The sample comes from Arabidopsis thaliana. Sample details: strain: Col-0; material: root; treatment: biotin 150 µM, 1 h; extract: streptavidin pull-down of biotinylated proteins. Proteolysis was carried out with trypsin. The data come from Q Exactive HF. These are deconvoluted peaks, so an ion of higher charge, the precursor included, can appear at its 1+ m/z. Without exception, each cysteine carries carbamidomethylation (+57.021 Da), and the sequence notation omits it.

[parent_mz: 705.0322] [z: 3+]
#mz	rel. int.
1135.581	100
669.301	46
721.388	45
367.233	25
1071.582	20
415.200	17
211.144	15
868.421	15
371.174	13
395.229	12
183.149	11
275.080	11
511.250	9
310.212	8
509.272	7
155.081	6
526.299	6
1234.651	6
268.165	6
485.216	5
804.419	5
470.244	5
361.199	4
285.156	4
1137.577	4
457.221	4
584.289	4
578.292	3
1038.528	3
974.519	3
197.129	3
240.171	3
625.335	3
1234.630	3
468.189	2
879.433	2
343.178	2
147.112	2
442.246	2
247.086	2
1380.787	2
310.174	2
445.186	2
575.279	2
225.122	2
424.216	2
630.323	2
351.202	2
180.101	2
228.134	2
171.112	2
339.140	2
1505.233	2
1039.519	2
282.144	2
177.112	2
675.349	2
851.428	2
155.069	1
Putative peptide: [Gln->pyro-Glu]-QIGINCPIVPGIM[Oxidation]PISNYK (confident, 99%)
Molecular formula: C95H153N23O27S2
Explained intensity: 90%
Stretches of unproven order: Q1-I2, P7-I8, G11-I12, P14-I15
Annotation: 147.112 [y1] | 310.174 [y2] | 424.216 [y3] | 511.250 [y4] | 721.388 [y6] | 361.199 [y6++] | 868.421 [y7] | 1038.528 [y9] | 1135.581 [y10] | 1234.651 [y11] | 630.323 [y17+++] | 225.122 [b2] | 282.144 [b3] | 395.229 [b4] | 509.272 [b5] | 669.301 [b6] | 879.433 [b8] | 804.419 [y7-CH4SO] | 1071.582 [y10-CH4SO] | 1380.787 [y13-CH4SO] | 851.428 [y15-NH3++] | 197.129 [a2] | 367.233 [a4] | 155.081 [int. PG] | 171.112 [int. IG] | 183.149 [int. PI-CO] | 211.144 [int. PI] | 228.134 [int. IN] | 247.086 [int. NC-CO] | 268.165 [int. PGI] | 275.080 [int. NC] | 285.156 [int. GIN] | 310.212 [int. PIV] | 371.174 [int. CPI] | 415.200 [int. PGIM[Oxidation]] | 445.186 [int. GINC] | 470.244 [int. CPIV] | 485.216 [int. INCP] | 575.279 [int. PISNY] | 625.335 [int. PGIM[Oxidation]PI]